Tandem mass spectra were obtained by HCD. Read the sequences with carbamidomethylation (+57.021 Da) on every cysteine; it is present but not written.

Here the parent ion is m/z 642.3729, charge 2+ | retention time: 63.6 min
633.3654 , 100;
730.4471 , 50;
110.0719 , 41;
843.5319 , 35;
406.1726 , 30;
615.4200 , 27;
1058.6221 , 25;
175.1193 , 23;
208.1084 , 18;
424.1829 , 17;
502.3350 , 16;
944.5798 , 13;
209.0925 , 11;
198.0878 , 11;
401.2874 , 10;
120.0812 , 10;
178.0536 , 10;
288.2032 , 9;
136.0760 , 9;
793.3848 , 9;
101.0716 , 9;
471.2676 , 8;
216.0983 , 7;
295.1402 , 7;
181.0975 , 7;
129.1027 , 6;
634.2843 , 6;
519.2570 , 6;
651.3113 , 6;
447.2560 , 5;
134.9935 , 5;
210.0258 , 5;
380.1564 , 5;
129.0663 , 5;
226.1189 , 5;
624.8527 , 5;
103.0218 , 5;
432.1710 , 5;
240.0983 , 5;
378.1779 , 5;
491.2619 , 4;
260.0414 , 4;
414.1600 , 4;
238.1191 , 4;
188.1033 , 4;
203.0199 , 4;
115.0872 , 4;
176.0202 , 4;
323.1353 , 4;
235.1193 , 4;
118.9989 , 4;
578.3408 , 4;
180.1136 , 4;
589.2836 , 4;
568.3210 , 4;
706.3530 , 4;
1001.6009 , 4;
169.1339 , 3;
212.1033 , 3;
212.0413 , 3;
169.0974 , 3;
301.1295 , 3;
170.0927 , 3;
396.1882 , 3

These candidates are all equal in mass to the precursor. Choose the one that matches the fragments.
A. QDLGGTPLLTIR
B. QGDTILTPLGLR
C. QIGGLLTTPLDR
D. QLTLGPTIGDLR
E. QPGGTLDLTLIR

E fits best.

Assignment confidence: 99%
Assignments: 175.1193 -> y1, 288.2032 -> y2, 401.2874 -> y3, 502.3350 -> y4, 615.4200 -> y5, 730.4471 -> y6, 843.5319 -> y7, 944.5798 -> y8, 1001.6009 -> y9, 1058.6221 -> y10, 578.3408 -> y11++, 226.1189 -> b2, 208.1084 -> b2-H2O, 209.0925 -> b2-NH3, 323.1353 -> b4-NH3, 424.1829 -> b5-NH3, 651.3113 -> b7-H2O, 101.0716 -> a1, 633.3654 -> p-H2O++, 198.0878 -> internal GGT-H2O, 212.1033 -> internal PGG, 216.0983 -> internal GGT